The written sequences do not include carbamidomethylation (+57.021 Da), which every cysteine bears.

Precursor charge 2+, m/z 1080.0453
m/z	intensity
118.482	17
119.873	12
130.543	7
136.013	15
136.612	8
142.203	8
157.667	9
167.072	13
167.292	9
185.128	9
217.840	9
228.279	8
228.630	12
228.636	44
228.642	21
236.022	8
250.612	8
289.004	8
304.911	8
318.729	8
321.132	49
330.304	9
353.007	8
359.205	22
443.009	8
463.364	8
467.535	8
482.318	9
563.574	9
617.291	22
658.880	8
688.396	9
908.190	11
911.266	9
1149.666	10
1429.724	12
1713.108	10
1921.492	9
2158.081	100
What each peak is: 359.205: y3 +SPR, 1429.724: y12, 617.291: b7
Leading candidate: SSGLTNGILDEKDIVEESPR
ID confidence: tentative, 60%

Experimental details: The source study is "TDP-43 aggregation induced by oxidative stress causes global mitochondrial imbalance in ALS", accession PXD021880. This one is from Mus musculus. Protease for the digest: trypsin. These spectra were measured on Q Exactive HF. Charge deconvolution was applied to those fragments whose charge was readable.